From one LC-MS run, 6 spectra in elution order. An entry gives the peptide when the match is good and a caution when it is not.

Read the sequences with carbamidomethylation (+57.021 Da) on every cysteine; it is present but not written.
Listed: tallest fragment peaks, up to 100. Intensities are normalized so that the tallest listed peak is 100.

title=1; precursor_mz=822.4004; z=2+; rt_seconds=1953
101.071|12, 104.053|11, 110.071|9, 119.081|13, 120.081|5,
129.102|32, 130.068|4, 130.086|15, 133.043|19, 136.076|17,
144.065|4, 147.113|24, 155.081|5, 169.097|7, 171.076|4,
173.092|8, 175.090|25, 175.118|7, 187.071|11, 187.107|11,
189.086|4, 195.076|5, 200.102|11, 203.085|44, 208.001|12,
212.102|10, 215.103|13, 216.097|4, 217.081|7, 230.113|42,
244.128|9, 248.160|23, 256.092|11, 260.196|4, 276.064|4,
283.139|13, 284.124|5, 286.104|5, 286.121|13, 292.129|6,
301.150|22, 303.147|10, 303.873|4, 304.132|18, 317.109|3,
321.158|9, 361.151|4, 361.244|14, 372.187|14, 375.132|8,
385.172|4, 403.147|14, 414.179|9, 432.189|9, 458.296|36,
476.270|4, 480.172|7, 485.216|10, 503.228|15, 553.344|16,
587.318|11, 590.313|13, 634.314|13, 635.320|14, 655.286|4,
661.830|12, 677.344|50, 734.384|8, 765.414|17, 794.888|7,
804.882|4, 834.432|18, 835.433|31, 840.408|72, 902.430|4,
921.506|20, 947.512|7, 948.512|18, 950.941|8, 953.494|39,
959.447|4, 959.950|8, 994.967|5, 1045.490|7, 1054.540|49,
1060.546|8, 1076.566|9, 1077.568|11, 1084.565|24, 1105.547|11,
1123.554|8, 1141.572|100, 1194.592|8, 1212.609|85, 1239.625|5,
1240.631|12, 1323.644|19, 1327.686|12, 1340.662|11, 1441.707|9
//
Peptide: MATQASTLYSNN[Deamidated]ITK (0.95); or MATQASTLYSN[Deamidated]NITK (0.05)
The doubt is over which residue is modified.
Bond coverage: 13 of 14
Taxon: Homo sapiens
Order not shown by the fragments: M1-A2
Fragment ions, taking the likeliest candidate:
| m/z | ion |
|---|---|
| 101.071 | imm. Q |
| 104.053 | imm. M |
| 129.102 | y1-H2O |
| 130.086 | y1-NH3 |
| 136.076 | imm. Y |
| 147.113 | y1 |
| 155.081 | int. AT-H2O |
| 171.076 | int. ST-H2O |
| 173.092 | int. AT |
| 175.090 | a2 |
| 189.086 | int. ST |
| 200.102 | int. QA |
| 203.085 | b2 |
| 212.102 | int. TQ-H2O |
| 230.113 | int. TQ |
| 248.160 | y2 |
| 283.139 | int. ATQ-H2O |
| 286.121 | b3-H2O |
| 301.150 | int. ATQ |
| 304.132 | b3 |
| 317.109 | int. SNN[Deamidated] |
| 361.244 | y3 |
| 372.187 | int. ATQA |
| 414.179 | b4-H2O |
| 432.189 | b4 |
| 476.270 | y4 |
| 480.172 | int. YSNN[Deamidated] |
| 485.216 | b5-H2O |
| 503.228 | b5 |
| 590.313 | y5 |
| 661.830 | y12-H2O++ |
| 677.344 | y6 |
| 840.408 | y7 |
| 953.494 | y8 |
| 1054.540 | y9 |
| 1123.554 | y10-H2O |
| 1141.572 | y10 |
| 1194.592 | y11-H2O |
| 1212.609 | y11 |
| 1323.644 | y12-NH3 |
| 1340.662 | y12 |
| 1441.707 | y13 |

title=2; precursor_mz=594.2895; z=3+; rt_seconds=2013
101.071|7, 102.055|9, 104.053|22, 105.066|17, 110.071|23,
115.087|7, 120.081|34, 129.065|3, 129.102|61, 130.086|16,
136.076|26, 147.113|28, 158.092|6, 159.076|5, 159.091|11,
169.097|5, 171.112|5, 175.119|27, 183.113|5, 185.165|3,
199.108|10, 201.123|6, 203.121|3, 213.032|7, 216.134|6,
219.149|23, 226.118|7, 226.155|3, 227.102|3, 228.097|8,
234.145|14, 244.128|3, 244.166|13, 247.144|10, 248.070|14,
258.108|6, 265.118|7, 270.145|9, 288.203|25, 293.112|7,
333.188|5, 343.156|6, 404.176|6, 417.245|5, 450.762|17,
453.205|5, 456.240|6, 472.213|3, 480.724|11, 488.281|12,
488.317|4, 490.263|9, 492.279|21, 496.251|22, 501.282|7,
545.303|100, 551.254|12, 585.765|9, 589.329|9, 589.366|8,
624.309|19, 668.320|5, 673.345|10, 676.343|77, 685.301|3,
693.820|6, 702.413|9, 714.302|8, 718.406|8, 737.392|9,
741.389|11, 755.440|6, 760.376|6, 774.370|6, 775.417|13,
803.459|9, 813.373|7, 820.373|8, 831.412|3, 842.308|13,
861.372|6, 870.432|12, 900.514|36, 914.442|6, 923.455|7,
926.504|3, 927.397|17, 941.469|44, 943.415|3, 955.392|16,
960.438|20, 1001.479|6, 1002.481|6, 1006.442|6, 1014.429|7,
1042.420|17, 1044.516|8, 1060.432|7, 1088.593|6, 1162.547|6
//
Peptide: VFDKES[Formyl]NGTVMGAELR (0.55); or VFDKESNGT[Formyl]VMGAELR (0.30); or something unlisted (0.15)
The doubt is over which residue is modified.
Taxon: Homo sapiens
Fragment ions, taking the likeliest candidate:
| m/z | ion |
|---|---|
| 102.055 | imm. E |
| 104.053 | imm. M |
| 120.081 | imm. F |
| 158.092 | y1-NH3 |
| 175.119 | y1 |
| 219.149 | a2 |
| 247.144 | b2 |
| 258.108 | int. GAE |
| 288.203 | y2 |
| 417.245 | y3 |
| 453.205 | b8++ |
| 488.281 | y4 |
| 490.263 | b4 |
| 545.303 | y5 |
| 676.343 | y6 |
| 775.417 | y7 |
| 1006.442 | b9 |
| 1162.547 | y11 |

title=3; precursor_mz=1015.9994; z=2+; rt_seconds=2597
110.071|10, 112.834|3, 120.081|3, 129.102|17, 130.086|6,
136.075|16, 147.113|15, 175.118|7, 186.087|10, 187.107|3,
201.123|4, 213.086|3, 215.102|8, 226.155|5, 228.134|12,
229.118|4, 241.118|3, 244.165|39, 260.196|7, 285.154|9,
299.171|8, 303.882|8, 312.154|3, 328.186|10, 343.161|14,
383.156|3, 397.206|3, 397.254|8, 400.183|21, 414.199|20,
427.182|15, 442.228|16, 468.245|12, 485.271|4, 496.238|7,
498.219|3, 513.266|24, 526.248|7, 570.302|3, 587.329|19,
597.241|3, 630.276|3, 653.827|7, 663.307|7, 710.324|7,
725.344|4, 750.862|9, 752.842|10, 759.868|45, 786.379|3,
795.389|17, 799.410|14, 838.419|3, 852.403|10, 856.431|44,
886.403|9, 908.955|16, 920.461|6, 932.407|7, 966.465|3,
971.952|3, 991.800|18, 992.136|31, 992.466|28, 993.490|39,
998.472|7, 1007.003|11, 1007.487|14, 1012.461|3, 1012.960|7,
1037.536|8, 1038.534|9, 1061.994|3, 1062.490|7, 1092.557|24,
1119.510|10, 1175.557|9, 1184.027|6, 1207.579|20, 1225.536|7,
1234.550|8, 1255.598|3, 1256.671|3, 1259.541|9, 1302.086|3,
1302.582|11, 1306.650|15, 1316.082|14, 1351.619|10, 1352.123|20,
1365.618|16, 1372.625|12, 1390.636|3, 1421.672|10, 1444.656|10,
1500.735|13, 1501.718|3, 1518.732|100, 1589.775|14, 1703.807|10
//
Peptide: VDINAPDVDVHGPDW[Trp->Kynurenin]HLK (0.90)
Bond coverage: 16 of 17
Taxon: Homo sapiens
Order not shown by the fragments: P13-D14
Fragment ions:
| m/z | ion |
|---|---|
| 110.071 | imm. H |
| 129.102 | y1-H2O |
| 130.086 | y1-NH3 |
| 147.113 | y1 |
| 186.087 | int. NA |
| 187.107 | a2 |
| 201.123 | int. DI-CO |
| 213.086 | int. PD |
| 215.102 | b2 |
| 228.134 | int. IN |
| 229.118 | int. DI |
| 260.196 | y2 |
| 299.171 | int. INA |
| 312.154 | int. PDV |
| 328.186 | b3 |
| 343.161 | int. DIN |
| 397.254 | y3 |
| 414.199 | int. DINA |
| 427.182 | int. PDVD |
| 442.228 | b4 |
| 485.271 | a5 |
| 496.238 | b5-NH3 |
| 513.266 | b5 |
| 526.248 | int. PDVDV |
| 570.302 | y4-NH3 |
| 587.329 | y4 |
| 653.827 | y11++ |
| 663.307 | int. PDVDVH |
| 725.344 | b7 |
| 750.862 | y13-H2O++ |
| 759.868 | y13++ |
| 786.379 | y14-H2O++ |
| 795.389 | y14++ |
| 799.410 | y6 |
| 838.419 | y7-H2O |
| 852.403 | y15++ |
| 856.431 | y7 |
| 886.403 | b16++ |
| 908.955 | y16++ |
| 966.465 | y17++ |
| 993.490 | y8 |
| 1007.003 | precursor-H2O++ |
| 1007.487 | precursor-NH3++ |
| 1092.557 | y9 |
| 1175.557 | b11 |
| 1207.579 | y10 |
| 1306.650 | y11 |
| 1421.672 | y12 |
| 1444.656 | b14 |
| 1500.735 | y13-H2O |
| 1501.718 | y13-NH3 |
| 1518.732 | y13 |
| 1589.775 | y14 |
| 1703.807 | y15 |

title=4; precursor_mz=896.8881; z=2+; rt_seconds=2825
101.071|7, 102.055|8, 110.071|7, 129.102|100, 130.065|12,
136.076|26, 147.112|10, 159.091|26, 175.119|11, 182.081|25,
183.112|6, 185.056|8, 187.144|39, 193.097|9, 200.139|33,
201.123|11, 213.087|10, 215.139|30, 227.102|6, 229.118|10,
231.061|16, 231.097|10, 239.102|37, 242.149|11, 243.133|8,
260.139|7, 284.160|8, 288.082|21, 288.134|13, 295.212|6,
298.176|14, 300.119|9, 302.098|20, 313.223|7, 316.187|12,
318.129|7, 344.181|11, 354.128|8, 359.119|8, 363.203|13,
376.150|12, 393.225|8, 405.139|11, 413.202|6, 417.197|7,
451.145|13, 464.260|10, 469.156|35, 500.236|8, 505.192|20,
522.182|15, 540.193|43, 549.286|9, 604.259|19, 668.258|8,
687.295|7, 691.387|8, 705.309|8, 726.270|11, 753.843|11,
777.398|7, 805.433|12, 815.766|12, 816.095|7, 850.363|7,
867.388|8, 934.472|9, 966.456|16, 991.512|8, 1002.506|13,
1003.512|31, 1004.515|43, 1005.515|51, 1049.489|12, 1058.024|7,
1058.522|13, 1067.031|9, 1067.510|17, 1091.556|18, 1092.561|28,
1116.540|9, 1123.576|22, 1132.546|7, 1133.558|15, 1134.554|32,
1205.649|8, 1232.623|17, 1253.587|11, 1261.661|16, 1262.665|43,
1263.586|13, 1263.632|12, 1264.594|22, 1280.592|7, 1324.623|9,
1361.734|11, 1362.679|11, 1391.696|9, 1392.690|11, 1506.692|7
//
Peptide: AKYPDYEVTWAN[Deamidated]DGY (0.99)
Bond coverage: 10 of 14
Taxon: Homo sapiens
Order not shown by the fragments: A1-K2, P4-E7
Fragment ions:
| m/z | ion |
|---|---|
| 102.055 | imm. E |
| 136.076 | imm. Y |
| 159.091 | imm. W |
| 182.081 | y1 |
| 183.112 | b2-NH3 |
| 200.139 | b2 |
| 239.102 | y2 |
| 288.082 | int. N[Deamidated]DG |
| 302.098 | int. AN[Deamidated]D |
| 354.128 | y3 |
| 359.119 | int. AN[Deamidated]DG |
| 363.203 | b3 |
| 376.150 | int. YPD |
| 451.145 | y4-H2O |
| 469.156 | y4 |
| 505.192 | int. PDYE |
| 522.182 | y5-H2O |
| 540.193 | y5 |
| 604.259 | int. PDYEV |
| 705.309 | int. PDYEVT |
| 726.270 | y6 |
| 850.363 | b7-NH3 |
| 867.388 | b7 |
| 966.456 | b8 |
| 1049.489 | b9-H2O |
| 1067.510 | b9 |
| 1253.587 | b10 |
| 1324.623 | b11 |

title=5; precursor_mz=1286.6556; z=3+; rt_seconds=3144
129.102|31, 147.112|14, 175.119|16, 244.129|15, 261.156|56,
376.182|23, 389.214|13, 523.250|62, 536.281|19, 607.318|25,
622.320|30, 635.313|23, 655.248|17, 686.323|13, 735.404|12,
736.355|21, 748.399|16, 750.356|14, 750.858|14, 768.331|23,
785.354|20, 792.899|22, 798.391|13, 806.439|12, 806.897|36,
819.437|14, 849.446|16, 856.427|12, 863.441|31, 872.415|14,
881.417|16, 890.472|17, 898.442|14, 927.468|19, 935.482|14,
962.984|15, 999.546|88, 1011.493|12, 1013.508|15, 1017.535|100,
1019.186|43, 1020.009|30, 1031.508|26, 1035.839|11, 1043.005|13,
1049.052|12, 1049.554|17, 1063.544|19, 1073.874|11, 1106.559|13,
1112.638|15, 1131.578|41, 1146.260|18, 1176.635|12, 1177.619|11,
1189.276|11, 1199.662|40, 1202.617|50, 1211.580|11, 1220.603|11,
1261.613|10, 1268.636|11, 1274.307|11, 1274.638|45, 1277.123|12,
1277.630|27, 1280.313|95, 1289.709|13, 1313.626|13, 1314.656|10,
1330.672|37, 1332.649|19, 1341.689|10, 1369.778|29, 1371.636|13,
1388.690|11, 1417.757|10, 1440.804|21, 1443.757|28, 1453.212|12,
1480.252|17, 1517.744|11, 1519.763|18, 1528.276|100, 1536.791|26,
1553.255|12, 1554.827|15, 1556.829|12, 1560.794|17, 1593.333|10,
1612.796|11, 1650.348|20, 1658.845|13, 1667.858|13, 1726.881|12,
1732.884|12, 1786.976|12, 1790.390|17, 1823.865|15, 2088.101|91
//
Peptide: QYEHNIINYKN[Deamidated]NIDKLEGDHQLIQEALVFDNK via the M+1 peak (0.50); or QYEHNIINYKNN[Deamidated]IDKLEGDHQLIQEALVFDNK via the M+1 peak (0.35)
Taxon: Homo sapiens
Fragment ions, taking the likeliest candidate:
| m/z | ion |
|---|---|
| 129.102 | y1-H2O |
| 147.112 | y1 |
| 244.129 | y2-NH3 |
| 261.156 | y2 |
| 376.182 | y3 |
| 523.250 | y4 |
| 622.320 | y5 |
| 655.248 | b5-NH3 |
| 735.404 | y6 |
| 768.331 | b6-NH3 |
| 785.354 | b6 |
| 806.439 | y7 |
| 881.417 | b7-NH3 |
| 898.442 | b7 |
| 935.482 | y8 |
| 1049.052 | y18++ |
| 1049.554 | y18++ iso1 |
| 1063.544 | y9 |
| 1106.559 | y19++ |
| 1146.260 | y29+++ |
| 1176.635 | y10 |
| 1189.276 | y30+++ |
| 1211.580 | b20-H2O++ |
| 1268.636 | y22-H2O++ |
| 1277.630 | y22++ |
| 1280.313 | precursor-H2O+++ |
| 1289.709 | y11 |
| 1332.649 | b22-NH3++ |
| 1341.689 | y23++ |
| 1388.690 | b23-H2O++ |
| 1417.757 | y12 |
| 1453.212 | b24-NH3++ |
| 1480.252 | y25++ |
| 1517.744 | b25-NH3++ |
| 1528.276 | y26-NH3++ |
| 1536.791 | y26++ |
| 1553.255 | b26-NH3++ |
| 1554.827 | y13 |
| 1593.333 | y27++ |
| 1650.348 | y28++ |
| 1658.845 | b28-H2O++ |
| 1667.858 | b28++ |
| 1726.881 | y15 |
| 1790.390 | b30-NH3++ |

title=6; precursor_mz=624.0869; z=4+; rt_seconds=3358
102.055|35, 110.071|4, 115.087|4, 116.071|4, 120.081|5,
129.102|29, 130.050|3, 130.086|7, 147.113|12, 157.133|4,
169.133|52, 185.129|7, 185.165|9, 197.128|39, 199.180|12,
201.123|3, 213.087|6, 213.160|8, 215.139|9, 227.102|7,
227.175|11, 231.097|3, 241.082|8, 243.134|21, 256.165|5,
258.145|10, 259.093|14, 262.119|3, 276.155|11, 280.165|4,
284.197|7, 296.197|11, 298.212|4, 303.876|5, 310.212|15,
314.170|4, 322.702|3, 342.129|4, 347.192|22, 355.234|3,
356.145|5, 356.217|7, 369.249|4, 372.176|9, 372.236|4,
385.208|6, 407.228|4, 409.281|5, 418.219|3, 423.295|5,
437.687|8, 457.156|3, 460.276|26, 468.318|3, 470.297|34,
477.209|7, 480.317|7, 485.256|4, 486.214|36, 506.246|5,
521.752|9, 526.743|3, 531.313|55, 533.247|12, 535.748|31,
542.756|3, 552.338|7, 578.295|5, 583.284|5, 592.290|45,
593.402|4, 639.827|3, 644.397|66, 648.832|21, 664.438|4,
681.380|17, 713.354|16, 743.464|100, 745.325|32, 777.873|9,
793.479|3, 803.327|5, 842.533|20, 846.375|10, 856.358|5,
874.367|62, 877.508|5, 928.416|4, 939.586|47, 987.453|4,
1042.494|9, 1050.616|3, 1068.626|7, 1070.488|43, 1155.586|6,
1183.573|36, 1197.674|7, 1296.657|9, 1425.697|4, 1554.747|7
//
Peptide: AW[Trp->Kynurenin]RDPDEPVLLEEPVVLALAEK (0.85); or something unlisted (0.15)
Bond coverage: 19 of 21
Taxon: Homo sapiens
Order not shown by the fragments: A1-W2, P5-D6
Fragment ions:
| m/z | ion |
|---|---|
| 102.055 | imm. E |
| 129.102 | y1-H2O |
| 130.086 | y1-NH3 |
| 147.113 | y1 |
| 157.133 | int. LA-CO |
| 169.133 | int. PV-CO |
| 185.129 | int. LA |
| 185.165 | int. VL-CO |
| 197.128 | int. PV |
| 199.180 | int. LL-CO |
| 213.087 | int. DP |
| 213.160 | int. VL |
| 215.139 | int. LE-CO |
| 227.102 | int. EP |
| 227.175 | int. LL |
| 231.097 | int. EE-CO |
| 241.082 | int. EE-H2O |
| 243.134 | int. LE |
| 256.165 | int. ALA |
| 258.145 | y2-H2O |
| 259.093 | int. EE |
| 262.119 | b2 |
| 276.155 | y2 |
| 284.197 | int. VLA |
| 296.197 | int. PVV |
| 298.212 | int. LAL |
| 310.212 | int. PVL |
| 314.170 | int. LAE |
| 322.702 | y6++ |
| 342.129 | int. PDE |
| 347.192 | y3 |
| 356.145 | int. EEP |
| 356.217 | int. LLE |
| 369.249 | int. LALA |
| 372.176 | int. LEE |
| 372.236 | y7++ |
| 385.208 | int. ALAE |
| 409.281 | int. PVVL |
| 418.219 | b3 |
| 423.295 | int. PVLL |
| 437.687 | b7++ |
| 457.156 | int. DPDE |
| 460.276 | y4 |
| 470.297 | y9++ |
| 477.209 | b8-H2O++ |
| 480.317 | int. PVVLA |
| 486.214 | b8++ |
| 526.743 | b9-H2O++ |
| 531.313 | y5 |
| 533.247 | b4 |
| 535.748 | b9++ |
| 552.338 | int. PVLLE |
| 583.284 | b10-H2O++ |
| 592.290 | b10++ |
| 593.402 | int. PVVLAL |
| 639.827 | b11-H2O++ |
| 644.397 | y6 |
| 648.832 | b11++ |
| 681.380 | int. PVLLEE |
| 713.354 | b12++ |
| 743.464 | y7 |
| 745.325 | b6 |
| 777.873 | b13++ |
| 842.533 | y8 |
| 846.375 | a7 |
| 856.358 | b7-H2O |
| 874.367 | b7 |
| 939.586 | y9 |
| 1042.494 | a9 |
| 1050.616 | y10-H2O |
| 1068.626 | y10 |
| 1070.488 | b9 |
| 1183.573 | b10 |
| 1197.674 | y11 |
| 1296.657 | b11 |
| 1425.697 | b12 |
| 1554.747 | b13 |

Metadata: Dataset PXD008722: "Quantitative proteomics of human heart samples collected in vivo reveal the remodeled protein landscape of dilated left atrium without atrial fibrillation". Sample source (organism): Homo sapiens. The sample: material: right atrium biopsy; clinical group: mitral valve regurgitation; fraction: 10. Proteins were proteolysed with trypsin. Note that the data were acquired on Q Exactive with HCD fragmentation.